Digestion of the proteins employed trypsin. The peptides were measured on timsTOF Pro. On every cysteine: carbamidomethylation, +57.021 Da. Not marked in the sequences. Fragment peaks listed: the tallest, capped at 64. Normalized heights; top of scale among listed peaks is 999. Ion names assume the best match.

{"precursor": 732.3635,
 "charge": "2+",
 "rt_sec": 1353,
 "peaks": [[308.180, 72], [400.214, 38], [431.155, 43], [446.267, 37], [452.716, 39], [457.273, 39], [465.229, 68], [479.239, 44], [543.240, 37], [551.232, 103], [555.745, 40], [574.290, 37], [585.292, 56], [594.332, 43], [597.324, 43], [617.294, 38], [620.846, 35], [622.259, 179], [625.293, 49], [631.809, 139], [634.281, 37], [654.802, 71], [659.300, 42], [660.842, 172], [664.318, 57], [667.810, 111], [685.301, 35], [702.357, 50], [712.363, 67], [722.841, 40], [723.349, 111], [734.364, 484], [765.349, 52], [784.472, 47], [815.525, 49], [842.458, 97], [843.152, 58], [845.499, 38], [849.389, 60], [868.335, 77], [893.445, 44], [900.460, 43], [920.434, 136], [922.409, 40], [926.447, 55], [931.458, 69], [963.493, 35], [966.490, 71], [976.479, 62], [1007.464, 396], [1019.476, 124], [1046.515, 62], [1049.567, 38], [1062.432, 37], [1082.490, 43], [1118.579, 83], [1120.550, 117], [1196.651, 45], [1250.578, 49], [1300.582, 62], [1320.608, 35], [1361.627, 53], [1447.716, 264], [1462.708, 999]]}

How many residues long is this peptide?
A total of 13 residues.

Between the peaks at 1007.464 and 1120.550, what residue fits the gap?
The distance between the peaks is 113.086, which fits the residue mass of leucine or isoleucine (L/I), 113.084.

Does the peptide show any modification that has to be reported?
None to report.

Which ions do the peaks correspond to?
551.23 → y4
622.26 → y5
849.39 → y7
920.43 → y8
1007.46 → y9
1120.55 → y10
625.29 → y11++
457.27 → b4
842.46 → b8
597.32 → b6-H2O
712.36 → b7-NH3
723.35 → prec-H2O++

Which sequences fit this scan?
LTELSANIACSER (very high)

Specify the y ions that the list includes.
y4, y5, y7, y8, y9, y10 and y11.

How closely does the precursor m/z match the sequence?
Against the calculated m/z of 732.3616, the error is +2.6 ppm.

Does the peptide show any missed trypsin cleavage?
No missed sites.

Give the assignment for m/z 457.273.
The peak at m/z 457.273 comes from b4, that is, the first 4 residues (LTEL), charge 1+.